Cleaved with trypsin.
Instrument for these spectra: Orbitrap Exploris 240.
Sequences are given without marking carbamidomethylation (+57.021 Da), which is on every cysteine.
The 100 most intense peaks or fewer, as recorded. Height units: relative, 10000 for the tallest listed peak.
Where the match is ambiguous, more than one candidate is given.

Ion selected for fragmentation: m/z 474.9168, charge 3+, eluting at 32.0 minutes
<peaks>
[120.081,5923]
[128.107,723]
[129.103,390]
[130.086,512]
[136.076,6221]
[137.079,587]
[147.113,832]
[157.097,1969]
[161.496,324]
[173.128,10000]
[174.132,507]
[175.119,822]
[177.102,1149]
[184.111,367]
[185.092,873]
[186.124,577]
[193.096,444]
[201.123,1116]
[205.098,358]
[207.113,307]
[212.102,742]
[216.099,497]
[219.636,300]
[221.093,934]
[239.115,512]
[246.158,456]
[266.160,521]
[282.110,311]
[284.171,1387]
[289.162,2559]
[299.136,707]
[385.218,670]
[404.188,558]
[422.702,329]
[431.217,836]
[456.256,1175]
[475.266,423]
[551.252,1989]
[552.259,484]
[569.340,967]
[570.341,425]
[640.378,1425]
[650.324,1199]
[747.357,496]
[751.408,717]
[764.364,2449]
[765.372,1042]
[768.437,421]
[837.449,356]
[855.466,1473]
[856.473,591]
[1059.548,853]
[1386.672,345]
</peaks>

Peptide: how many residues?
13 residues long.

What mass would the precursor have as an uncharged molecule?
That works out to 1421.729 Da: (m/z − 1.00728) × 3.

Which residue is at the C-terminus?
It is lysine (K).

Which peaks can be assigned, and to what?
- 120.081: F immonium
- 129.103: y1-H2O
- 130.086: y1-NH3
- 136.076: Y immonium
- 137.079: Y immonium iso1
- 147.113: y1
- 173.128: a2
- 174.132: a2 iso1
- 177.102: internal GF-CO
- 193.096: internal YG-CO
- 201.123: b2
- 205.098: internal GF
- 216.099: internal SQ
- 221.093: internal YG
- 239.115: internal TH
- 266.160: y2-H2O
- 284.171: y2
- 385.218: y3
- 456.256: y4
- 569.340: y5
- 570.341: y5 iso1
- 640.378: y6
- 751.408: y7-NH3
- 768.437: y7
- 837.449: y8-H2O
- 855.466: y8
- 856.473: y8 iso1
- 1059.548: y10

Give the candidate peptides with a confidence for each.
SIYGFSQAIATHK (99%)

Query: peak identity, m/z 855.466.
That peak, m/z 855.466, is y8: the last 8 residues (SQAIATHK), charge 1+.

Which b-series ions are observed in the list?
b2.